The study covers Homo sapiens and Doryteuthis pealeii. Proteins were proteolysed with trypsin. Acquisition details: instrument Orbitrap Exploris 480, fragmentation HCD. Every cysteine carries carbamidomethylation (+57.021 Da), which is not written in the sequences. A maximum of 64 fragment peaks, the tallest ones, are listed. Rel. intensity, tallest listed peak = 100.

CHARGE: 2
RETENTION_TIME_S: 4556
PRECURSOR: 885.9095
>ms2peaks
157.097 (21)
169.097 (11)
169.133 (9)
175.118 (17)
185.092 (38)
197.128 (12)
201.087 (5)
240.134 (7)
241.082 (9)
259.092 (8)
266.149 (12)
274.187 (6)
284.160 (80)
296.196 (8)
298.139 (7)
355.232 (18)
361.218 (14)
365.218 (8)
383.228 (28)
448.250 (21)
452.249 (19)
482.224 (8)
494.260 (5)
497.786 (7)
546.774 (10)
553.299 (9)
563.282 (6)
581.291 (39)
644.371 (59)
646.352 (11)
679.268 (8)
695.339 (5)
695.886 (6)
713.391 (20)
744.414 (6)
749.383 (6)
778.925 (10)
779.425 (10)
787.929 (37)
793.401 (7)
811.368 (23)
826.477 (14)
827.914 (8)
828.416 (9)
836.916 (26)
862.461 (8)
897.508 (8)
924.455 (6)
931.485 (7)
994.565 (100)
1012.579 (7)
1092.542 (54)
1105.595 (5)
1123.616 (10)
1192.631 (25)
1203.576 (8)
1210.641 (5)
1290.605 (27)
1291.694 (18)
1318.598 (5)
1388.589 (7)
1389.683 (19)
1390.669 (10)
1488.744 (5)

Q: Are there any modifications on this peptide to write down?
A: Yes, it bears phosphorylation on S5 and phosphorylation on S10.

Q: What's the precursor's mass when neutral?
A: Evaluating 2 × (m/z − 1.00728) gives 1769.804 Da.

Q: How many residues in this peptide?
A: A total of 16 residues.

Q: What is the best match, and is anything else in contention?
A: SPVVS(ph)EPAIS(ph)PVSSVR
Match confidence: confident

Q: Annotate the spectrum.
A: {"157.10": "a2", "169.10": "internal PA", "169.13": "internal PV-CO", "175.12": "y1", "185.09": "b2", "197.13": "internal PV", "266.15": "b3-H2O", "274.19": "y2", "284.16": "b3", "296.20": "internal PVV", "298.14": "internal EPA", "355.23": "a4", "361.22": "y3", "365.22": "b4-H2O", "383.23": "b4", "448.25": "y4", "452.25": "b5-H3PO4", "497.79": "y10-H3PO4(2+)", "546.77": "y10(2+)", "581.29": "b6-H3PO4", "644.37": "y6", "679.27": "b6", "695.34": "y13-H3PO4(2+)", "713.39": "y7-H3PO4", "749.38": "b8-H3PO4", "793.40": "y15-H3PO4(2+)", "811.37": "y7", "826.48": "y8-H3PO4", "836.92": "prec-H3PO4(2+)", "862.46": "b9-H3PO4", "897.51": "y9-H3PO4", "924.46": "y8", "994.57": "y10-H3PO4", "1092.54": "y10", "1123.62": "y11-H3PO4", "1203.58": "y11-H2O", "1290.61": "y12-H3PO4", "1388.59": "y12", "1389.68": "y13-H3PO4", "1488.74": "y14-H3PO4"}